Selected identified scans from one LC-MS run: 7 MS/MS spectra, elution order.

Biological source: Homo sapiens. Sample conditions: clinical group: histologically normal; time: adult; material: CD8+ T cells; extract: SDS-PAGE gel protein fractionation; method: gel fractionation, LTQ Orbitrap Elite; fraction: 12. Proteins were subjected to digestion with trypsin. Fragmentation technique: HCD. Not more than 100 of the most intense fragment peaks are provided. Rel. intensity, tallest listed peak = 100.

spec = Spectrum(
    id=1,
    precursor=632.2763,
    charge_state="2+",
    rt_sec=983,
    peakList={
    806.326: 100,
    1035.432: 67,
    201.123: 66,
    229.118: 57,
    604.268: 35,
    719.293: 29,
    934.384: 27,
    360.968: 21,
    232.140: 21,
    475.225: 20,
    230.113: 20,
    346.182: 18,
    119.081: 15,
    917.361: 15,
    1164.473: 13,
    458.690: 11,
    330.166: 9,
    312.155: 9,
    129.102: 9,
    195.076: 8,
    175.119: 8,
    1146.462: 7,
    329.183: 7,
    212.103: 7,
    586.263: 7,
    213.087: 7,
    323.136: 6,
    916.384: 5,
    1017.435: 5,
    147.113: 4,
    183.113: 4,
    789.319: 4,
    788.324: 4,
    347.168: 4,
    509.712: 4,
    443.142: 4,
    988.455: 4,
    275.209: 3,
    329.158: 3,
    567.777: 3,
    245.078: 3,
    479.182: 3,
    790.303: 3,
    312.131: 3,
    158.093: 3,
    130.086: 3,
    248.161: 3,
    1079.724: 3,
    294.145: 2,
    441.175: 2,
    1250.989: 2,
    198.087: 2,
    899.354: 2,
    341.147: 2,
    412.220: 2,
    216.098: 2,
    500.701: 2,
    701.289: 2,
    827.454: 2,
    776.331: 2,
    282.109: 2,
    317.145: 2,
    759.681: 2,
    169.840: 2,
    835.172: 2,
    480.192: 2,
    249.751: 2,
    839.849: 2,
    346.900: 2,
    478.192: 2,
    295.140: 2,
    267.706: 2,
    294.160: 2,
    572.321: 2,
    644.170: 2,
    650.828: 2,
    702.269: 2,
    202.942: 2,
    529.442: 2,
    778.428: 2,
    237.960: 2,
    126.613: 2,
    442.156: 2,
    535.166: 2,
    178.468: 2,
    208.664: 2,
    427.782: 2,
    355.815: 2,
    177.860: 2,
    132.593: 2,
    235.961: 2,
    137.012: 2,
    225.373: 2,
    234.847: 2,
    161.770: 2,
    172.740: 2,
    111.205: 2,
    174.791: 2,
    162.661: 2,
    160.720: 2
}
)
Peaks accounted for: 175.119 y1 +R; 232.140 y2 +G; 346.182 y3 +N; 475.225 y4 +E; 604.268 y5 +E; 719.293 y6 +D; 806.326 y7 +S; 934.384 y8 +Q; 1035.432 y9 +T; 1164.473 y10 +E; 229.118 b2 +VE; 330.166 b3 +T; 789.319 b7; 158.093 y1-17; 329.158 y3-17; 586.263 y5-18; 701.289 y6-18; 702.269 y6-17; 917.361 y8-17; 458.690 y8-18(2+); 1146.462 y10-18; 312.155 b3-18; 201.123 a2; 198.087 int. QS-18; 212.103 int. TQ-18; 216.098 int. QS; 230.113 int. TQ; 245.078 int. DE; 317.145 int. TQS
Assignment: VETQSDEENGR
Confidence: 99%

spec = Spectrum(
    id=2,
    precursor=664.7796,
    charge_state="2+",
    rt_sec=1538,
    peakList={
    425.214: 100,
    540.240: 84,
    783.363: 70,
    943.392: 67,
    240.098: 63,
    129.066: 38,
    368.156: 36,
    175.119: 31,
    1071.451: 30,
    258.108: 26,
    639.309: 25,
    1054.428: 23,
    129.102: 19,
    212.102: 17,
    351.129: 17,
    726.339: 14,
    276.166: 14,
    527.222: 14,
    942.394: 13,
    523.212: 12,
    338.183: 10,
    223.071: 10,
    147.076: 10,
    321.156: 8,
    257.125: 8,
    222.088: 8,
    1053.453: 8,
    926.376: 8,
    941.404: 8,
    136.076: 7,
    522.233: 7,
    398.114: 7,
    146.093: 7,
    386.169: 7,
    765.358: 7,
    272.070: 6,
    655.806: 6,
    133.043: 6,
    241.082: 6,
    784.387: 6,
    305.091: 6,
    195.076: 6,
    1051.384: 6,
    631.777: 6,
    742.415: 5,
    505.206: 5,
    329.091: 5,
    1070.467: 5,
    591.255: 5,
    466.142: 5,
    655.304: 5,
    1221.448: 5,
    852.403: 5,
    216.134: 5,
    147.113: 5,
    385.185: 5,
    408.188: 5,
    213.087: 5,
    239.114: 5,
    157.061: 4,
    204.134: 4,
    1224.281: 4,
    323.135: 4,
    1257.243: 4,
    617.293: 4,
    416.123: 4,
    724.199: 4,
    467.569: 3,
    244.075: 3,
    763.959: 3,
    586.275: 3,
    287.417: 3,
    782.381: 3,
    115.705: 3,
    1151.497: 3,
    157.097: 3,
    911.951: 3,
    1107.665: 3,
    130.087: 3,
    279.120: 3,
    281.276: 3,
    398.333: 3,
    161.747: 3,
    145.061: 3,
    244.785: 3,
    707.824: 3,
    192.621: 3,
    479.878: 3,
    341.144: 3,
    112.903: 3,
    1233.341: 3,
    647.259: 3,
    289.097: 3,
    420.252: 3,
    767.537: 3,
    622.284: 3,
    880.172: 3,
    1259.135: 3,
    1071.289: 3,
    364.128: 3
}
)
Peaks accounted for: 175.119 y1 +R; 338.183 y2 +Y; 425.214 y3 +S; 540.240 y4 +N[+0.9840]; 639.309 y5 +V; 726.339 y6 +S; 783.363 y7 +G; 943.392 y8 +C[+57.0215]; 1071.451 y9 +Q; 258.108 b2 +EQ; 386.169 b3 +Q; 321.156 y2-17; 408.188 y3-17; 522.233 y4-18; 523.212 y4-17; 622.284 y5-17; 765.358 y7-18; 1054.428 y9-17; 527.222 y9-18(2+); 591.255 y10-18(2+); 240.098 b2-18; 241.082 b2-17; 368.156 b3-18; 145.061 int. GS; 257.125 int. QQ; 289.097 int. QC[+57.0215]; 305.091 int. C[+57.0215]GS; 133.043 immonium C(cam); 136.076 immonium Y
Assignment: EQQC[+57.0215]GSVN[+0.9840]SYR
Confidence: 99%

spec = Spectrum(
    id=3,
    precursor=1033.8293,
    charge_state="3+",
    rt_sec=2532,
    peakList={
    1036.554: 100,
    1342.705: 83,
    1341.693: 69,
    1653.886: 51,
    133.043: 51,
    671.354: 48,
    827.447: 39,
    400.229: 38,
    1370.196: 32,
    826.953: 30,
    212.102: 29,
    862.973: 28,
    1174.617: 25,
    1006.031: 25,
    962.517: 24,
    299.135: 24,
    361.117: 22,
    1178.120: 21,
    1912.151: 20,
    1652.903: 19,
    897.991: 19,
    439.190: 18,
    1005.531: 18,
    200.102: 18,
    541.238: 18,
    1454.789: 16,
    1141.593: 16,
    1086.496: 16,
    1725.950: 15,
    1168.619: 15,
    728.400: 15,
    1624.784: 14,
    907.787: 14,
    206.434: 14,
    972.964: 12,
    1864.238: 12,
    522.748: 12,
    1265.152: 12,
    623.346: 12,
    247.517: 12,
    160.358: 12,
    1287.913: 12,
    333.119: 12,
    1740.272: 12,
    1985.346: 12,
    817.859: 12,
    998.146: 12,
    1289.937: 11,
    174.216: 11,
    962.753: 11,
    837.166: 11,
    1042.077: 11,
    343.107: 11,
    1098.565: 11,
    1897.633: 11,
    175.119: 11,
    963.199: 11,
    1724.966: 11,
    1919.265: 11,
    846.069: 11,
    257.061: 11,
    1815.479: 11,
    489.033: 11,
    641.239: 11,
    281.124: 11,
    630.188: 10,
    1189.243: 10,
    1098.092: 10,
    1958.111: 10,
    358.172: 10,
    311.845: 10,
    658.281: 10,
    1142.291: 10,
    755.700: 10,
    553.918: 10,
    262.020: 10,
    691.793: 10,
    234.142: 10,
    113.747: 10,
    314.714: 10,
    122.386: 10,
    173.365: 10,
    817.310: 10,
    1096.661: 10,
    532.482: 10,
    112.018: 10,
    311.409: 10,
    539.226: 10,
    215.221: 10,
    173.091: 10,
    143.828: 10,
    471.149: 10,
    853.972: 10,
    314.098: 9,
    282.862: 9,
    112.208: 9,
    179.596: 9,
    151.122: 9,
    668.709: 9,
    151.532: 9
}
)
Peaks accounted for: 175.119 y1 +R; 400.229 y3 +PQ; 1036.554 y9; 1341.693 y12 +PAH; 671.354 y12(2+); 1454.789 y13 +L; 1652.903 y15 +PT; 826.953 y15(2+); 897.991 y17(2+) +AA; 1005.531 y20(2+) +SGA; 1141.593 y23(2+) +SNA; 361.117 b3 +EAC[+57.0215]; 817.310 b8; 343.107 b3-18; 641.239 b6-18; 173.091 a2; 333.119 a3; 200.102 int. GAA; 281.124 int. PNS-18; 299.135 int. PNS; 133.043 immonium C(cam); 827.447 y15(2+) M+1; 1006.031 y20(2+) M+1; 1342.705 y12 M+1
Assignment: EAC[+57.0215]PNSSASNASGAAAPTLPAHPSTLTHPQR picked at isotope +1
Confidence: 90%

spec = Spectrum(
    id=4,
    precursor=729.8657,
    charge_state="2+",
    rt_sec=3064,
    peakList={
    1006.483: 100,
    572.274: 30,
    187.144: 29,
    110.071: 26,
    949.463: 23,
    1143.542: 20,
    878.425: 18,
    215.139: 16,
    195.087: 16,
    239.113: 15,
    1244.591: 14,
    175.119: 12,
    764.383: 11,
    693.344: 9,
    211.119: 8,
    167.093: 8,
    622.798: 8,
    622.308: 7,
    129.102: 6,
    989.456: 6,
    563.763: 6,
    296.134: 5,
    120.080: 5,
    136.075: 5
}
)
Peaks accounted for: 175.119 y1 +R; 622.308 y4 +FNW; 693.344 y5 +A; 764.383 y6 +A; 878.425 y7 +N; 949.463 y8 +A; 1006.483 y9 +G; 1143.542 y10 +H; 572.274 y10(2+); 1244.591 y11 +T; 622.798 y11(2+); 215.139 b2 +TL; 989.456 y9-17; 563.763 y10-17(2+); 187.144 a2; 167.093 int. HG-28; 195.087 int. HG; 211.119 int. TH-28; 239.113 int. TH; 296.134 int. THG; 110.071 immonium H; 120.080 immonium F
Assignment: TLTHGANAAFNWR
Confidence: 99%

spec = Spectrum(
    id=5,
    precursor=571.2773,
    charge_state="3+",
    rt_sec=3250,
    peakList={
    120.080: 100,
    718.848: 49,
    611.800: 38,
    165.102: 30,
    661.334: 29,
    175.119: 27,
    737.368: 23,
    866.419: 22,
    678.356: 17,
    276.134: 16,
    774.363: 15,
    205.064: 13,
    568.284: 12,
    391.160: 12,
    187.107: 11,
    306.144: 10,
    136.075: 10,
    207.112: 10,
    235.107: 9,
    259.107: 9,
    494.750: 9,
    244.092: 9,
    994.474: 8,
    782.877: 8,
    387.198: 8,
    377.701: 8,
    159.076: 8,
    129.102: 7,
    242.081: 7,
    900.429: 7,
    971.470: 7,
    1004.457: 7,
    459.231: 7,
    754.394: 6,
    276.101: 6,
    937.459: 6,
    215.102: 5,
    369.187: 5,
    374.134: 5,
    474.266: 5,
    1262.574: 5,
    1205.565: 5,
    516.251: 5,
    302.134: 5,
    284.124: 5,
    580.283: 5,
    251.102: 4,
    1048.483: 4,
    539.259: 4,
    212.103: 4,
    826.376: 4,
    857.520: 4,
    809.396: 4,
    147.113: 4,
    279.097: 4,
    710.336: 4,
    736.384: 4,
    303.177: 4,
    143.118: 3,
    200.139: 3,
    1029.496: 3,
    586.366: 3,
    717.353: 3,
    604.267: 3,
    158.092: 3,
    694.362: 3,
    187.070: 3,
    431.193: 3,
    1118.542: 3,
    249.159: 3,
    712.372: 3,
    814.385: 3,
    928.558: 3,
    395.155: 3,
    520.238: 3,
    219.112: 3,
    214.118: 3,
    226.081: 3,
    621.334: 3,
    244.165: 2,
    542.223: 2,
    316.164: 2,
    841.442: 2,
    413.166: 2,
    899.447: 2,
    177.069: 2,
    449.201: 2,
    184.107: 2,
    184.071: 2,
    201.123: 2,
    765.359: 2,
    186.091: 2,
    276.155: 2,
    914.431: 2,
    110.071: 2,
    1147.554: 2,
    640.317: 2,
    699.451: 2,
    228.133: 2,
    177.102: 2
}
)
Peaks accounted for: 175.119 y1 +R; 387.198 y3 +PD; 754.394 y6 +PNR; 377.701 y6(2+); 459.231 y7(2+) +Y; 494.750 y8(2+) +A; 568.284 y9(2+) +F; 611.800 y10(2+) +S; 661.334 y11(2+) +V; 718.848 y12(2+) +D; 782.877 y13(2+) +Q; 276.134 b2 +FQ; 391.160 b3 +D; 158.092 y1-17; 369.187 y3-18; 640.317 y5-17; 736.384 y6-18; 737.368 y6-17; 899.447 y7-18; 900.429 y7-17; 971.470 y8-17; 1118.542 y9-17; 1205.565 y10-17; 710.336 y12-17(2+); 774.363 y13-17(2+); 259.107 b2-17; 374.134 b3-17; 184.107 int. PN-28; 187.107 int. VS; 207.112 int. SF-28; 212.103 int. PN; 215.102 int. DV; 219.112 int. FA; 235.107 int. SF; 244.092 int. QD; 284.124 int. DVS-18; 302.134 int. DVS; 306.144 int. SFA; 449.201 int. DVSF; 580.283 int. PNRPD; 120.080 immonium F; 136.075 immonium Y
Assignment: FQDVSFAYPNRPDR
Confidence: 99%

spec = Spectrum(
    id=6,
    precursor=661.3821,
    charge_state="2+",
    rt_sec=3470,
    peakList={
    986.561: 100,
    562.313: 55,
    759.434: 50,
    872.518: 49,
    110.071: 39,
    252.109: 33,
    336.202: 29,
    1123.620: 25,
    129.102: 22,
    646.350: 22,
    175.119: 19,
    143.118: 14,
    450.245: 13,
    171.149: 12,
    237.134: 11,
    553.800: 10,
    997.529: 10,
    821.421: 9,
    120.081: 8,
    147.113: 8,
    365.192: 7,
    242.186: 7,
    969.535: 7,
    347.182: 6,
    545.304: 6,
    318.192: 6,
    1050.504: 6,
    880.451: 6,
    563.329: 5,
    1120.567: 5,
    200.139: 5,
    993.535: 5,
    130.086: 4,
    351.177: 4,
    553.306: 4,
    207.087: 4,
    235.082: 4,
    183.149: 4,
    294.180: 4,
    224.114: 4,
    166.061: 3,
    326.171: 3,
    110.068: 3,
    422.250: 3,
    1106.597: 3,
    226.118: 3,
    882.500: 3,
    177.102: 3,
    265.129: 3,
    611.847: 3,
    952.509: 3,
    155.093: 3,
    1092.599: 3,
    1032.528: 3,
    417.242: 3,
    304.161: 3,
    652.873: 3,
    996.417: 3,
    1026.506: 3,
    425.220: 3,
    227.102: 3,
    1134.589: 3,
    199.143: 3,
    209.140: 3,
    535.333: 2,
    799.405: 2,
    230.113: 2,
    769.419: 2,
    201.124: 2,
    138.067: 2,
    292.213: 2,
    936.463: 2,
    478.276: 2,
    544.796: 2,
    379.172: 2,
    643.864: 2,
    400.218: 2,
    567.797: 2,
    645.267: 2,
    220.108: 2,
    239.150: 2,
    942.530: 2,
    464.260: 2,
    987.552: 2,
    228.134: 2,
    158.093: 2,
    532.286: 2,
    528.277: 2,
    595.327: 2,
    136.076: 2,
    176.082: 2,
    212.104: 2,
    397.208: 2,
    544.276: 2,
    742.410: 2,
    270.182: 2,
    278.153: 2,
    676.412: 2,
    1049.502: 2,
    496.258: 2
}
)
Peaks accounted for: 175.119 y1 +R; 304.161 y2 +E; 417.242 y3 +L; 545.304 y4 +Q; 646.350 y5 +T; 759.434 y6 +L; 872.518 y7 +I; 986.561 y8 +N; 1123.620 y9 +H; 562.313 y9(2+); 611.847 y10(2+) +V; 199.143 b2 +VV; 336.202 b3 +H; 450.245 b4 +N; 563.329 b5 +I; 676.412 b6 +L; 158.093 y1-17; 400.218 y3-17; 528.277 y4-17; 742.410 y6-17; 969.535 y8-17; 1106.597 y9-17; 553.306 y9-18(2+); 553.800 y9-17(2+); 318.192 b3-18; 171.149 a2; 422.250 a4; 535.333 a5; 652.873 prec-17(2+); 200.139 int. NI-28; 209.140 int. VH-28; 212.104 int. TQ-18; 224.114 int. HN-28; 228.134 int. NI; 230.113 int. TQ; 237.134 int. VH; 252.109 int. HN; 351.177 int. VHN; 365.192 int. HNI; 464.260 int. VHNI; 478.276 int. HNIL; 110.071 immonium H
Assignment: VVHNILTQLER
Confidence: 99%

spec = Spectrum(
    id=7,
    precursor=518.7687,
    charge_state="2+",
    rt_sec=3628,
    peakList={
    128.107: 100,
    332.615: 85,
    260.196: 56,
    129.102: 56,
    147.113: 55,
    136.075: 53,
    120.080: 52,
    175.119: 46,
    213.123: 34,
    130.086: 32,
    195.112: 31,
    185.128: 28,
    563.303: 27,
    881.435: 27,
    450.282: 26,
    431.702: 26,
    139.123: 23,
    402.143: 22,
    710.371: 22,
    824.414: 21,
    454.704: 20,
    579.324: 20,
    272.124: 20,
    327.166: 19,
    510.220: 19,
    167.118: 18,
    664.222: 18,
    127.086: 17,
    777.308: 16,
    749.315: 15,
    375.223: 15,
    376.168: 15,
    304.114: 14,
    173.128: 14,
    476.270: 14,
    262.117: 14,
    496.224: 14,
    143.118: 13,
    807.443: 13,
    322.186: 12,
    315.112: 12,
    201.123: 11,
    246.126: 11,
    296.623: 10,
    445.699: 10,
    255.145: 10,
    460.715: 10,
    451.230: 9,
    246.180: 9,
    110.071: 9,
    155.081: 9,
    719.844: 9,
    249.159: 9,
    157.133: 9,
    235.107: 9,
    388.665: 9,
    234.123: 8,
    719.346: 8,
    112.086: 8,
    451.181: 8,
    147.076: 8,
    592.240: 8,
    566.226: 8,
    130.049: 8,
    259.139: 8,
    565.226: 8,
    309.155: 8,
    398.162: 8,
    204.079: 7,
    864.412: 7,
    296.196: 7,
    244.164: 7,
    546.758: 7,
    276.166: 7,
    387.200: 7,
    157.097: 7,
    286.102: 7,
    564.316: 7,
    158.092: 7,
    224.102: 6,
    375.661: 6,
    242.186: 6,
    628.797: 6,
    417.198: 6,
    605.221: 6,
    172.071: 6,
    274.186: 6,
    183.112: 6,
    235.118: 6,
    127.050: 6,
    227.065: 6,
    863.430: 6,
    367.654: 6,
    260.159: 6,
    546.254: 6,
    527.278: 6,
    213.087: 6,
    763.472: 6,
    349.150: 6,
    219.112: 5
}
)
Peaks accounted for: 147.113 y1 +K; 260.196 y2 +I; 375.223 y3 +D; 476.270 y4 +T; 563.303 y5 +S; 710.371 y6 +F; 824.414 y7 +N; 881.435 y8 +G; 213.123 b2 +[+42.0106]-IG; 327.166 b3 +N; 129.102 y1-18; 130.086 y1-17; 242.186 y2-18; 863.430 y8-18; 864.412 y8-17; 195.112 b2-18; 309.155 b3-18; 128.107 a1; 185.128 a2; 286.102 int. STD-18; 304.114 int. STD; 349.150 int. NFS; 417.198 int. STDI; 451.181 int. FSTD; 120.080 immonium F
Assignment: [+42.0106]-IGNFSTDIK
Confidence: 99%